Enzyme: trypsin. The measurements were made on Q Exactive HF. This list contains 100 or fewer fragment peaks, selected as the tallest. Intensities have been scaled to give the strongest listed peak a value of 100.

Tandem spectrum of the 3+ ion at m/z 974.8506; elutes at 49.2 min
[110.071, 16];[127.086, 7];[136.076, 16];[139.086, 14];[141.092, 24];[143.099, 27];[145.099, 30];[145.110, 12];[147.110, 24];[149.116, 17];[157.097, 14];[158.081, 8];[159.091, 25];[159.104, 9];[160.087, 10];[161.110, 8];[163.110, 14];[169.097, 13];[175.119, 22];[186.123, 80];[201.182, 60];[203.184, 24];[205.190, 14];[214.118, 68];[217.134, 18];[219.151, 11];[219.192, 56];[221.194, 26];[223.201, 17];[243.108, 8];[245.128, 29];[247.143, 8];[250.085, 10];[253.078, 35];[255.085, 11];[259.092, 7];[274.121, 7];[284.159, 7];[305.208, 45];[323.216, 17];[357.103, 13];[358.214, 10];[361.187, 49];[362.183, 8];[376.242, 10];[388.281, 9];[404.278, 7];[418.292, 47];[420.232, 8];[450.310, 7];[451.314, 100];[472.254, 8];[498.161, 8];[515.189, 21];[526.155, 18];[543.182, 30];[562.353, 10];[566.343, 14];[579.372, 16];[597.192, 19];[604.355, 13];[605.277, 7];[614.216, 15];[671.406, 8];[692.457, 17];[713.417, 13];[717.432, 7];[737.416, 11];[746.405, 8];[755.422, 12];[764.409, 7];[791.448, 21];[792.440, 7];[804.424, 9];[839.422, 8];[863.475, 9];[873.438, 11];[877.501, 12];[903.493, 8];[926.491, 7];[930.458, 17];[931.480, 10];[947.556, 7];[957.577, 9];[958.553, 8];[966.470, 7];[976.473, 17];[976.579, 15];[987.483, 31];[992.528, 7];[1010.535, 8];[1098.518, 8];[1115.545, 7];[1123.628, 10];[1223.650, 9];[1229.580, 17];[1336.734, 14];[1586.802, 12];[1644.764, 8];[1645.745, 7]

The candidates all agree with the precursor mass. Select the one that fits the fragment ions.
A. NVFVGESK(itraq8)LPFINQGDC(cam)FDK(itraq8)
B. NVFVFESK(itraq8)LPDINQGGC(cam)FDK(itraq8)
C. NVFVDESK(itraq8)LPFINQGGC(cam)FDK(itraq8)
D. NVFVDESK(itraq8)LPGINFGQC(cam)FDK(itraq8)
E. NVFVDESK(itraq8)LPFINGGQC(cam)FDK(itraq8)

C fits best. Matched b and y fragment ions: 6 for A, 10 for B, 13 for C, 9 for D and 11 for E.

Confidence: 0.99
Peak annotations: 451.31 -> y1, 186.12 -> a2, 214.12 -> b2, 361.19 -> b3, 987.48 -> y6, 1229.58 -> y8, 930.46 -> y5, 566.34 -> y2, 1336.73 -> b9, 713.42 -> y3, 1586.80 -> y11, 873.44 -> y4, 358.21 -> int LPF, 1223.65 -> b8, 472.25 -> int PFIN, 1098.52 -> y7-17, 243.11 -> int QGG, 1115.55 -> y7, 764.41 -> int DESK(itraq8)